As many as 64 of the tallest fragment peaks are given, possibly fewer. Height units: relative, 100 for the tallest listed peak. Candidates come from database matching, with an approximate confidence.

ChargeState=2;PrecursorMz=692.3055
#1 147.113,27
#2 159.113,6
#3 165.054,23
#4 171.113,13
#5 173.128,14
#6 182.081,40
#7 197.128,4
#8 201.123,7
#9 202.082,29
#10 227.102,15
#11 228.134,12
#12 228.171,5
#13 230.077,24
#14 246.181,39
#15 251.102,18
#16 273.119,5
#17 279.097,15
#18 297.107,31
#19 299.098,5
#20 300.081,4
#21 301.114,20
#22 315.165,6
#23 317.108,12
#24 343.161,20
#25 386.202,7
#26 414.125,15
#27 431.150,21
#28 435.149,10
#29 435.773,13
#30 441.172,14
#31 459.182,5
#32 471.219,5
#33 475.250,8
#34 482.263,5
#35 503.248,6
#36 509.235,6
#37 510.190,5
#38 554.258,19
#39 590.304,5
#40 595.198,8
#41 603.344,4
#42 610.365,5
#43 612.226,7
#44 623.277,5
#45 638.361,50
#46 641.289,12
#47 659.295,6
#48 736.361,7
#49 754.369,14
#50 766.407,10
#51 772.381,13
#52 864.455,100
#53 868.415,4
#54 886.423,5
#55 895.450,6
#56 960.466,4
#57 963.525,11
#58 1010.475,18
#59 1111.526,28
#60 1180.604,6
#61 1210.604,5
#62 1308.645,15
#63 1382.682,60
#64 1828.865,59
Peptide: IGGDAGTSLNSNDY
Estimated probability: 99%
Alternative assignments: none found
Mods: none
Elemental formula: C56H86N16O25
Monoisotopic mass: 1382.5950 Da
Precursor error: +1.0 ppm
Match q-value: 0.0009
Protein's organism: Mus musculus
Order not fixed by the main ion series: I1-G2, A5-G6, T7-S8, S11-N12
Peak annotations: 182.081 is y1; 297.107 is y2; 230.077 is internal-GGD; 431.150 is internal-NSND; 343.161 is b4; 301.114 is internal-GGDA; 554.258 is b7-H2O; 279.097 is y2-H2O; 754.369 is b9-H2O; 171.113 is b2; 772.381 is b9; 317.108 is internal-SND; 228.134 is b3; 641.289 is b8-H2O; 595.198 is y5-NH3; 612.226 is y5; 315.165 is a4; 659.295 is b8; 886.423 is b10; 471.219 is b6; 299.098 is internal-SND-H2O; 868.415 is b10-H2O

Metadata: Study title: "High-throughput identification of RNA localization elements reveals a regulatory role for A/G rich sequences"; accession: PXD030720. The specimen is from Mus musculus. Sample conditions: material: RNA pull-down eluate from differentiated neuronal cell lysate; extract: desthiobiotinylated RNA affinity purification. The protease used was trypsin. Measurements were performed with Q Exactive HF as the instrument. Processing: isotope clusters collapsed and converted to charge 1; other peaks left as measured.